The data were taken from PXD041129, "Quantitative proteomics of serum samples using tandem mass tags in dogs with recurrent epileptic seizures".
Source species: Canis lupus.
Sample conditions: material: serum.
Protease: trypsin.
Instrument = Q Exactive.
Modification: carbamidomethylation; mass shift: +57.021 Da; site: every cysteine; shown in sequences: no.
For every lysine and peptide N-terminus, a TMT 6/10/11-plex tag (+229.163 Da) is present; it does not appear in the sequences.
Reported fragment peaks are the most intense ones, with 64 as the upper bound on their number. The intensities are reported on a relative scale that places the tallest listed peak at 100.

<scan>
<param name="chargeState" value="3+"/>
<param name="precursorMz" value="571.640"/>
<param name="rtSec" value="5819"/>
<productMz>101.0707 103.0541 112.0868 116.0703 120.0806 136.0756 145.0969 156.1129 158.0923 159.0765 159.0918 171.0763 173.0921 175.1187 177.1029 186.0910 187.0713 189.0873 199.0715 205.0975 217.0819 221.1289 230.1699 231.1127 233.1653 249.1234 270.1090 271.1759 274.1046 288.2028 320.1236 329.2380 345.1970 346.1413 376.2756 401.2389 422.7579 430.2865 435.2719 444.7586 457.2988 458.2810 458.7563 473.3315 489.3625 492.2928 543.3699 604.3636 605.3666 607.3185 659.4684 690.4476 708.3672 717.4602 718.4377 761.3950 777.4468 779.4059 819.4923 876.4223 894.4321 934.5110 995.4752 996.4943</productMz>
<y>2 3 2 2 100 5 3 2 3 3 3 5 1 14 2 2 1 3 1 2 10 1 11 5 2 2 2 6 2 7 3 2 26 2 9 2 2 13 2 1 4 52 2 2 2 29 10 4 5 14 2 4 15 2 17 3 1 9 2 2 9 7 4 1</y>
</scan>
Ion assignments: {"imm R-NH3": 112.0868, "imm F": 120.0806, "internal-AT-CO": 145.0969, "y1-NH3": 158.0923, "internal-DA-CO": 159.0765, "internal-AT": 173.0921, "y1": 175.1187, "internal-GF-CO": 177.1029, "internal-DA": 187.0713, "internal-TD-CO": 189.0873, "internal-TD-H2O": 199.0715, "internal-GF": 205.0975, "internal-TD": 217.0819, "internal-FT-CO": 221.1289, "tag ion": 230.1699, "internal-FT-H2O": 231.1127, "internal-FT": 249.1234, "y2-NH3": 271.1759, "internal-TDG": 274.1046, "y2": 288.2028, "internal-DGF": 320.1236, "b1": 345.1970, "a2": 430.2865, "y3": 435.2719, "b2": 458.2810, "y4": 492.2928, "a3": 543.3699, "y5": 607.3185, "y6": 708.3672, "b4": 718.4377, "y7-H2O": 761.3950, "y7": 779.4059, "y8-H2O": 876.4223, "y8": 894.4321, "b6": 934.5110, "y9": 995.4752}
Proposed sequence: DLLFTDATDGFLR, firm
Formula: C75[13C]4H122N17[15N]O24
Backbone bonds with an ion: 11 of 12
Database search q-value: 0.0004
Precursor neutral mass: 1711.898 Da